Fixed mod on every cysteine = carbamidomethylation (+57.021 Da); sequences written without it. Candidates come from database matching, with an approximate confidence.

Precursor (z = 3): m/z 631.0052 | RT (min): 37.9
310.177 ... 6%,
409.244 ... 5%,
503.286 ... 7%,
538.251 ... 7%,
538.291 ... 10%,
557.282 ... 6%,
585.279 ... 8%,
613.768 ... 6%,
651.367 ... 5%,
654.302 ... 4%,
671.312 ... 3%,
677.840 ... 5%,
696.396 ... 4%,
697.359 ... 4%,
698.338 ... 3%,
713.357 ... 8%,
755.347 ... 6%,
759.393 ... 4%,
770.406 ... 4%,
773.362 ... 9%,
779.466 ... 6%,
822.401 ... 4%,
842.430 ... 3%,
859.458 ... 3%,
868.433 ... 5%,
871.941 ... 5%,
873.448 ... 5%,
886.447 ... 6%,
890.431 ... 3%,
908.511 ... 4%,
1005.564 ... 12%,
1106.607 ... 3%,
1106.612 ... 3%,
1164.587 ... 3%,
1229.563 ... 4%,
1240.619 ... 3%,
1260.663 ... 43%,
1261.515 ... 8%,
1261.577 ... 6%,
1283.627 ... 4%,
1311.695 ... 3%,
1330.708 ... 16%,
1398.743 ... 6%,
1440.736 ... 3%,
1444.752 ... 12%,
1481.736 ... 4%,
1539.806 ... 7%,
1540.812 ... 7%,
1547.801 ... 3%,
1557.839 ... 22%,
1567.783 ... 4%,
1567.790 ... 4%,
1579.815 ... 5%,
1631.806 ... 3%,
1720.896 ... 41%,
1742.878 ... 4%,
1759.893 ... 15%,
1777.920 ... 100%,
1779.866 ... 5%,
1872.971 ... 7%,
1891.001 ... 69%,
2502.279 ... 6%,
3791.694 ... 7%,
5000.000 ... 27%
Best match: IGYLNHSTPEKLEVYK
Match confidence: confident, 99%
Error: +2.7 ppm
Cleavages seen: 13 of 15
Order not shown by the fragments: H6-S7, Y15-K16
Fragment annotation:
y2 310.177
y3 409.244
y8 2+ 503.286
y4 538.291
y5 651.367
internal-PEKLEV 696.396
y13-H2O 2+ 770.406
y6 779.466
b8-H2O 868.433
b8 886.447
y7 908.511
y8 1005.564
y9 1106.607
b11 1240.619
y11 1330.708
y12 1444.752
y13-H2O 1539.806
y13-NH3 1540.812
y13 1557.839
y14 1720.896
y15-H2O 1759.893
y15 1777.920
precursor 1891.001

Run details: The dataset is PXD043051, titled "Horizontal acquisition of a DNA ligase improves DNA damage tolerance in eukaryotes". Taxonomy: Adineta vaga. Recorded for this sample: material: whole animal soluble protein extract. Digestion enzyme: trypsin. Acquired on timsTOF Pro.